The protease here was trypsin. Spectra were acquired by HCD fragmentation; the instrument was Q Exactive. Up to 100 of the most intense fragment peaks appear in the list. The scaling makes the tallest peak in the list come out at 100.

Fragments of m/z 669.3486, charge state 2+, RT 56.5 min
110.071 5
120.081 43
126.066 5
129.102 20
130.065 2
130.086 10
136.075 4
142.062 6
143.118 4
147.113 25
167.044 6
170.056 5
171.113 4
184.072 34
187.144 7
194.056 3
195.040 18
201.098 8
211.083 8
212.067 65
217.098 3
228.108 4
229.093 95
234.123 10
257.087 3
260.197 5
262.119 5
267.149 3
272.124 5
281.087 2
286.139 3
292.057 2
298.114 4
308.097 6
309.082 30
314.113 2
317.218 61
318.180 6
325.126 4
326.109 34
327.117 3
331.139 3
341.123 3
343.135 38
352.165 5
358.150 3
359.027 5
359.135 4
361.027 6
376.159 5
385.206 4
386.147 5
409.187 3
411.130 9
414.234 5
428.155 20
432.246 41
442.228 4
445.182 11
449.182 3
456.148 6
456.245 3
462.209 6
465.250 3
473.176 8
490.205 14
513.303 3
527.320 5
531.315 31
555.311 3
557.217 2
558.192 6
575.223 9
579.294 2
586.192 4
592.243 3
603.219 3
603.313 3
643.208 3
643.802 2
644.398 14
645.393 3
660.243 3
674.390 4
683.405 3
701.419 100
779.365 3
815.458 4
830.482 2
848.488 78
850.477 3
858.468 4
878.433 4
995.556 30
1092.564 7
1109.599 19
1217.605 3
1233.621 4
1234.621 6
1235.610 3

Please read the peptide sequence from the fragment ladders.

With a charge of 2+, the precursor at m/z 669.3486 amounts to 1336.683 Da as a neutral molecule.

y ions, from the C-terminus, starting at water plus a proton (19.018):
y1 147.113: +128.095 = K
y2 260.197: +113.084 = L/I
y3 317.218: +57.021 = G
y4 432.246: +115.028 = D
y5 531.315: +99.069 = V
y6 644.398: +113.083 = L/I
y7 701.419: +57.021 = G
y8 848.488: +147.069 = F
y9 995.556: +147.068 = F
y10 1109.599: +114.043 = N
What remains between the final y ion and the whole peptide (MH+)? 228.09 = maybe M + P, or N + N; order not shown

Here is the b series, read from the N-terminus and starting from a proton (1.007):
b2 229.093: +228.086 = maybe M + P, or N + N; order not shown
b3 343.135: +114.042 = N
b4 490.205: +147.070 = F

The steps fix <228.086>NFFGLVDGLK, where a mass stands for residues that they leave open. Mass does not tell L from I, so L stands for either.

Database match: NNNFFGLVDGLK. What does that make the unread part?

NN accounts for the 228.086 gap (calc. 228.086).
The peptide's calculated mass is 1336.678 Da.

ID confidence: secure
Peak assignments:
- 120.081: immonium F
- 129.102: y1-H2O+
- 130.086: y1-NH3+
- 143.118: internal GL-CO
- 147.113: y1+
- 171.113: internal GL
- 201.098: a2+
- 211.083: b2-H2O+
- 212.067: b2-NH3+
- 229.093: b2+
- 234.123: internal NF-CO
- 260.197: y2+
- 262.119: internal NF
- 272.124: internal VDG
- 286.139: internal DGL
- 317.218: y3+
- 318.180: internal FGL
- 325.126: b3-H2O+
- 326.109: b3-NH3+
- 343.135: b3+
- 352.165: internal FFG
- 376.159: internal NNF
- 385.206: internal GLVD
- 409.187: internal NFF
- 414.234: y4-H2O+
- 432.246: y4+
- 462.209: a4+
- 465.250: internal FFGL
- 473.176: b4-NH3+
- 490.205: b4+
- 513.303: y5-H2O+
- 531.315: y5+
- 603.313: y11-H2O++
- 644.398: y6+
- 683.405: y7-H2O+
- 701.419: y7+
- 830.482: y8-H2O+
- 848.488: y8+
- 995.556: y9+
- 1092.564: y10-NH3+
- 1109.599: y10+